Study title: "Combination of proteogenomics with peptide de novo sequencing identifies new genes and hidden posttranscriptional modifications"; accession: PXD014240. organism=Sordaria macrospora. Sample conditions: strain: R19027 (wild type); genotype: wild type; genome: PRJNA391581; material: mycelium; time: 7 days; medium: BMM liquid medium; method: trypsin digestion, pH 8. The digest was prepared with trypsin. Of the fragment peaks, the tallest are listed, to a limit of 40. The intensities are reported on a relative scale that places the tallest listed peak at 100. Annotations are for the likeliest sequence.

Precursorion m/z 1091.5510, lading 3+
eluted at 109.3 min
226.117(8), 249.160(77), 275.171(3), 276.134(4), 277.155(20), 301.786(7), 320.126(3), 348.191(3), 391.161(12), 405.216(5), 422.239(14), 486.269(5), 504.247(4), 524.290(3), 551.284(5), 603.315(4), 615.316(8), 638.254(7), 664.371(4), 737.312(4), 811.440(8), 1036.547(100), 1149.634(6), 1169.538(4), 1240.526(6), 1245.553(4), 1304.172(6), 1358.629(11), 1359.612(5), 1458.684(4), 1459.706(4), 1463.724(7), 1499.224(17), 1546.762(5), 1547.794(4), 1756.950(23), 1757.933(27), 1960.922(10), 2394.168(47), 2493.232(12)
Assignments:
226.117  internal-PQ
249.160  a2
275.171  y2
276.134  internal-QF
277.155  b2
320.126  internal-GFD
348.191  b3
391.161  internal-AGFD
405.216  b4
422.239  y3
486.269  internal-FIPQ
551.284  y4
615.316  internal-PQFLE
664.371  y5
811.440  y6
1036.547  y8
1149.634  y9
1546.762  y28-NH3²⁺
1756.950  y14
2394.168  y21
2493.232  y22
Best match: YIAGFDLVGEEGAGHPLSYFIPQFLEFQK
Est. probability: 90%
Next best: -
Modified residues: none | Molecular formula: C157H222N34O43 | Calculated monoisotopic mass: 3271.6230 Da | Share of listed intensity explained: 73% | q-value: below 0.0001 | Protein match: Adenosine deaminase domain-containing protein (SMACR_07113, A0A8S8ZWW9) | Location: 528-556 | Taxon: Sordaria macrospora | Residues the ladder does not order: Y1-I2, F5-L7, G9-H15, P16-F20, P22-Q23, Q28-K29